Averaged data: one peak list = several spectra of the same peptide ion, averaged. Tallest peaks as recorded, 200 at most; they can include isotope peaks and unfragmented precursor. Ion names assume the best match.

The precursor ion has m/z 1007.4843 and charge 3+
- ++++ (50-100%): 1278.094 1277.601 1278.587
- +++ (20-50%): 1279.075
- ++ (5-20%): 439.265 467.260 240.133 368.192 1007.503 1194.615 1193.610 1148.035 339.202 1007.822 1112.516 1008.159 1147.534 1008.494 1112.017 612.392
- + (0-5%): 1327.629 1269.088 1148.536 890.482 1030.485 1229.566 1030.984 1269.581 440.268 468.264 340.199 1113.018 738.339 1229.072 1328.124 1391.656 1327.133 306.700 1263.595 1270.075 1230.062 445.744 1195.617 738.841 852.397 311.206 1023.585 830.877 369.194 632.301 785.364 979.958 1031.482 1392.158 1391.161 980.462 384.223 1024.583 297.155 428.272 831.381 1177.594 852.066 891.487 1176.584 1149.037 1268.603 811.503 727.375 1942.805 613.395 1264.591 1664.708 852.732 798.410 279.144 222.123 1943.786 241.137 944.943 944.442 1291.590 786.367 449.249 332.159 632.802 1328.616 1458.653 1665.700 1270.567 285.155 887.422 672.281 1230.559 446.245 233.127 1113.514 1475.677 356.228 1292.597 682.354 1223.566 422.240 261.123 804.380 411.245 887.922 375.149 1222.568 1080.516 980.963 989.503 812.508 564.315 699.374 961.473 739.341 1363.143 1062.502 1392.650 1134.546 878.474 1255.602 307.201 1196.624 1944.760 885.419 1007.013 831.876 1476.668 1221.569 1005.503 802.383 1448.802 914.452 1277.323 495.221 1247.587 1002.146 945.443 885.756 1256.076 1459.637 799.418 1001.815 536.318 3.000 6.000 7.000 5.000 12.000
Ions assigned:
  222.123 b2-H2O
  233.127 int. PY-CO
  240.133 b2
  241.137 b2 iso1
  261.123 int. PY
  279.144 b3-H2O
  285.155 int. NLG
  297.155 b3
  306.700 y5 2+
  307.201 y5 2+ iso1
  332.159 int. PYA
  340.199 a4
  356.228 int. KGAV
  368.192 b4
  369.194 b4 iso1
  411.245 y3-NH3
  428.272 y3
  439.265 a5
  440.268 a5 iso1
  445.744 y7 2+
  446.245 y7 2+ iso1
  449.249 b5-H2O
  467.260 b5
  468.264 b5 iso1
  495.221 int. PYAY
  536.318 a6
  564.315 b6
  612.392 y5
  613.395 y5 iso1
  632.301 y10 2+
  632.802 y10 2+ iso1
  699.374 a7
  727.375 b7
  738.339 y12 2+
  738.841 y12 2+ iso1
  739.341 y12 2+ iso2
  798.410 b8
  799.418 b8 iso1
  830.877 y14 2+
  831.381 y14 2+ iso1
  831.876 y14 2+ iso2
  887.422 y15 2+
  887.922 y15 2+ iso1
  890.482 y7
  891.487 y7 iso1
  944.442 y16 2+
  944.943 y16 2+ iso1
  945.443 y16 2+ iso2
  961.473 b9
  979.958 y17 2+
  980.462 y17 2+ iso1
  980.963 y17 2+ iso2
  1001.815 precursor-NH3 3+
  1002.146 precursor-NH3 3+ iso1
  1005.503 y8
  1030.485 y18 2+
  1030.984 y18 2+ iso1
  1031.482 y18 2+ iso2
  1112.017 y19 2+
  1112.516 y19 2+ iso1
  1113.018 y19 2+ iso2
  1113.514 y19 2+ iso3
  1134.546 y9
  1229.072 y21 2+
  1229.566 y21 2+ iso1
  1230.062 y21 2+ iso2
  1230.559 y21 2+ iso3
  1263.595 y10
  1264.591 y10 iso1
  1269.088 y22-NH3 2+
  1269.581 y22-NH3 2+ iso1
  1270.075 y22-NH3 2+ iso2
  1270.567 y22-NH3 2+ iso3
  1277.601 y22 2+
  1278.094 y22 2+ iso1
  1278.587 y22 2+ iso2
  1279.075 y22 2+ iso3
  1327.133 y23 2+
  1327.629 y23 2+ iso1
  1328.124 y23 2+ iso2
  1328.616 y23 2+ iso3
  1391.161 y25 2+
  1391.656 y25 2+ iso1
  1392.158 y25 2+ iso2
  1392.650 y25 2+ iso3
  1458.653 y12-NH3
  1459.637 y12-NH3 iso1
  1475.677 y12
  1476.668 y12 iso1
Candidate peptides:
1. Q(pyro)KGAVPYAYTANLGQPDEEDYDAIPRR, 99%
PTMs: cyclisation to pyroglutamate on Q1
Molecular formula: C133H198N36O45
Matched intensity: 79%
Backbone bonds with an ion: 19 of 26
Protein match: Argininosuccinate synthase (argG, P0A6E4)
Location: 33-59
Organism: Escherichia coli
Order not shown by the fragments: Q1-K2, G14-Q15, P16-D17, Y21-D22, A23-I24, P25-R27

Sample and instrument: This one is from Escherichia coli. The fragmentation method was HCD.